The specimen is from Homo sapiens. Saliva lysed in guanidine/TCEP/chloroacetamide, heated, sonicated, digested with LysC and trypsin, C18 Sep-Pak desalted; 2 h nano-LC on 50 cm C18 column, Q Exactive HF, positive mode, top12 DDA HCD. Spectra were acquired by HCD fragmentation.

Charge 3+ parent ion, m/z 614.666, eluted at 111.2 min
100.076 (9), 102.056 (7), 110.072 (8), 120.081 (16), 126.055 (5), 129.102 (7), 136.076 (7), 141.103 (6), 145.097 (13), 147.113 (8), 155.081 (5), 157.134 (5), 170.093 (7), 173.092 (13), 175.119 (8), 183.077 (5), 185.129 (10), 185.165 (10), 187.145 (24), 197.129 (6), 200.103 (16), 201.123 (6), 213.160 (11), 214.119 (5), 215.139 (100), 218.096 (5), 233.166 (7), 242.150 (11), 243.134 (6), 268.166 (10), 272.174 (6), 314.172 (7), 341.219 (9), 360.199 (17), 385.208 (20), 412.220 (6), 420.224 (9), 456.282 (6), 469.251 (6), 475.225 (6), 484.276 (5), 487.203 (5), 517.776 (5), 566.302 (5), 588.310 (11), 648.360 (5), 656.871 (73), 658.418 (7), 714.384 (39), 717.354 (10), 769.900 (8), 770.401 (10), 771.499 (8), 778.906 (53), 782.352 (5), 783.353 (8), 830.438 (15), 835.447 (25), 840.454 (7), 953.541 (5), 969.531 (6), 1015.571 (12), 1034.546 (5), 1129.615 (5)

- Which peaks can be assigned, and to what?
  175.119 is y1, 360.199 is y3, 475.225 is y4, 588.310 is y5, 717.354 is y6, 830.438 is y7, 656.871 is y11++, 714.384 is y12++, 778.906 is y13++, 835.447 is y14++, 173.092 is b2, 648.360 is y11-NH3++, 769.900 is y13-H2O++, 155.081 is b2-H2O, 268.166 is b3-H2O, 145.097 is a2, 185.165 is internal VI-CO, 187.145 is internal TI-CO, 197.129 is internal TI-H2O, 213.160 is internal VI, 215.139 is internal TI, 243.134 is internal IE, 102.056 is Imm-E, 770.401 is y13-H2O++ isotope

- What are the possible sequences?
  ATIEN[+0.9840]NRVILEIDNAR
Certainty: almost certain
Also possible: none in contention

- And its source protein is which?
  Keratin, type I cytoskeletal 13 (KRT13, P13646), residues 169 to 184.

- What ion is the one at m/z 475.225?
  The peak at m/z 475.225 belongs to y4, i.e. the last 4 residues (DNAR), charge 1+.

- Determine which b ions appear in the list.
  b2.

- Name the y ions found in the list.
  y1, y3, y4, y5, y6, y7, y11, y12, y13 and y14.